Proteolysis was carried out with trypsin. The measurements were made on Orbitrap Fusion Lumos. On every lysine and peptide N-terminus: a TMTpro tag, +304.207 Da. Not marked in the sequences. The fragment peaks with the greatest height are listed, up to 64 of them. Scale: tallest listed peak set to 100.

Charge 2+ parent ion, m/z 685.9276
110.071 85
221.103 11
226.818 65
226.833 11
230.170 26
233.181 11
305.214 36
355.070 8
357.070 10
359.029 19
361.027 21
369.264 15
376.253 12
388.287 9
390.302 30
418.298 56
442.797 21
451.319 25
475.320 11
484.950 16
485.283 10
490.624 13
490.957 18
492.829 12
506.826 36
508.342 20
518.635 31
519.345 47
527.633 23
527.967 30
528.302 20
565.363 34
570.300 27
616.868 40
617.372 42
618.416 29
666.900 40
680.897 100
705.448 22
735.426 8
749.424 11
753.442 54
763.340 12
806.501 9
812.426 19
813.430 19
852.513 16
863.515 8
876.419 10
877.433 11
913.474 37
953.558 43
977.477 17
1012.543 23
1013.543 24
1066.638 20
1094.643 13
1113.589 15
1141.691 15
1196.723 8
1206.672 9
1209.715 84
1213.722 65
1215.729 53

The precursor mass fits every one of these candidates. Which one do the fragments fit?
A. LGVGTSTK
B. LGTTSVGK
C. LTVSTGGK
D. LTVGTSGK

LTVSTGGK (C). Ion matches (b and y): 4 for A, 6 for B, 12 for C and 9 for D.

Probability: 99%
Assignments:
| m/z | ion |
|---|---|
| 305.214 | whole tag |
| 390.302 | a1 |
| 418.298 | b1 |
| 451.319 | y1 |
| 508.342 | y2 |
| 519.345 | b2 |
| 565.363 | y3 |
| 618.416 | b3 |
| 705.448 | b4 |
| 735.426 | y5-H2O |
| 753.442 | y5 |
| 806.501 | b5 |
| 852.513 | y6 |
| 863.515 | b6 |
| 953.558 | y7 |